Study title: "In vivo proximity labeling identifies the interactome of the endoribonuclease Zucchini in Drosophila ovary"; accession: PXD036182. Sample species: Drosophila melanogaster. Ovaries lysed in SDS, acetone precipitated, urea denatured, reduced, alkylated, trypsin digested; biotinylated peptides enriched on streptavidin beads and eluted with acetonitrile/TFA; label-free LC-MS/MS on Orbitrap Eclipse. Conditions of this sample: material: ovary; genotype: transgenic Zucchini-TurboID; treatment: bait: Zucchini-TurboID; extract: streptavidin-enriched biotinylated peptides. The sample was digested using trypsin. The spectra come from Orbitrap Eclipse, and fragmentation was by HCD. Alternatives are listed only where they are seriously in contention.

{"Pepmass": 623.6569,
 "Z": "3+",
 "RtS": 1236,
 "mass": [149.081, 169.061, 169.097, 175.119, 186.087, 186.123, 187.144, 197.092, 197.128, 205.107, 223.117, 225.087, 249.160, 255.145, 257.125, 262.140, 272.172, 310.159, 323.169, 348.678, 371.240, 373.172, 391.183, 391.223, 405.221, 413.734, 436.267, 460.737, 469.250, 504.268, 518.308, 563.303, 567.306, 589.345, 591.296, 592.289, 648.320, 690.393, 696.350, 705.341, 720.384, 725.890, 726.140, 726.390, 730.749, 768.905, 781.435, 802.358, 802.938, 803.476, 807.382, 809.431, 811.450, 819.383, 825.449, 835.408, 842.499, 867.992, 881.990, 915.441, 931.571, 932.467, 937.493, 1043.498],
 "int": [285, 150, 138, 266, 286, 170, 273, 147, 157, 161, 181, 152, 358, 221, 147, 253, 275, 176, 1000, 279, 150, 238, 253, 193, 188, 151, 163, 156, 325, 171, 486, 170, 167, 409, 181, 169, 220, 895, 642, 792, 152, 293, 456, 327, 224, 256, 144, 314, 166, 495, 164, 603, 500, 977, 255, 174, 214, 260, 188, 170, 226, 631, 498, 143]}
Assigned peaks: [(262.140, "y2"), (391.183, "y3"), (504.268, "y4"), (591.296, "y5"), (648.320, "y6"), (705.341, "y7"), (819.383, "y8"), (932.467, "y9"), (835.408, "y15++"), (436.267, "b4"), (567.306, "b5"), (696.350, "b6"), (348.678, "b6++"), (809.431, "b7"), (405.221, "b7++"), (937.493, "b8"), (469.250, "b8++"), (373.172, "y3-H2O"), (802.358, "y8-NH3"), (915.441, "y9-NH3"), (1043.498, "y10-NH3"), (460.737, "b8-NH3++"), (781.435, "a7")]
Possible peptides:
  KAHVMEIQLNGGSIEDK, 99%
Theoretical neutral mass: 1867.9462 Da; Bond coverage: 13 of 16; Neutral mass: 1867.949 Da; Residues whose order the peaks leave open: K1-A2, H3-V4, D16-K17